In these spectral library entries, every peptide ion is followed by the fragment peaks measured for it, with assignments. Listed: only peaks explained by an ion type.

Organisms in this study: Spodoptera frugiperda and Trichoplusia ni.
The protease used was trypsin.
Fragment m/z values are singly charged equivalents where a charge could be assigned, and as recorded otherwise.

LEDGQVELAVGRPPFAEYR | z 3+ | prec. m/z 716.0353
175.120; 4 [y_1]
215.140; 23 [a_2]
243.135; 7 [b_2]
301.114; 4 [internal DGQ]
338.182; 11 [y_2]
688.382; 11 [y_12 2+]
879.444; 7 [y_7]
1504.784; 40 [y_13]
1603.858; 52 [y_14]
1788.946; 46 [y_16]
1903.969; 100 [y_17]
2033.035; 22 [y_18]
Confidence: high, 99%

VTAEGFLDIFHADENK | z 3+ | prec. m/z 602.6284
120.081; 16 [imm F]
129.102; 25 [y_1-H2O]
130.086; 5 [y_1-NH3]
145.097; 17 [internal TA-CO]
147.113; 10 [y_1]
155.081; 5 [internal TA-H2O]
173.092; 29 [internal TA]
173.129; 40 [a_2]
177.102; 10 [internal GF-CO]
183.113; 31 [b_2-H2O]
187.071; 5 [internal EG]
201.089; 17 [internal AE]
201.123; 57 [b_2]
205.098; 9 [internal GF]
229.118; 9 [internal LD]
244.129; 2 [y_2-NH3]
254.151; 15 [b_3-H2O]
258.109; 17 [internal AEG]
261.156; 16 [y_2]
302.133; 2 [internal TAE]
318.183; 3 [internal GFL]
324.131; 3 [internal HAD]
334.140; 7 [internal EGF]
372.187; 7 [y_3-H2O]
376.190; 5 [internal FLD]
390.199; 7 [y_3]
405.177; 5 [internal AEGF]
430.702; 2 [y_7 2+]
433.209; 7 [internal GFLD]
447.223; 2 [internal EGFL]
453.176; 2 [internal HADE]
471.200; 2 [internal FHAD]
487.243; 5 [y_8 2+]
505.229; 15 [y_4]
513.246; 2 [internal DIFH]
576.263; 26 [y_5]
674.838; 4 [y_11 2+]
675.333; 6 [y_11 2+ 13C]
696.301; 2 [y_6-NH3]
713.321; 35 [y_6]
842.376; 2 [y_7-H2O]
843.362; 2 [y_7-NH3]
845.398; 2 [y_15-NH3 2+]
860.392; 59 [y_7]
973.477; 31 [y_8]
1071.480; 7 [y_9-NH3]
1088.503; 100 [y_9]
1184.571; 2 [y_10-NH3]
1201.586; 74 [y_10]
1388.648; 2 [y_12-NH3]
1405.672; 64 [y_12]
1516.714; 21 [y_13-H2O]
1534.720; 34 [y_13]
1605.756; 31 [y_14]
1706.812; 7 [y_15]
Confidence: high, 99%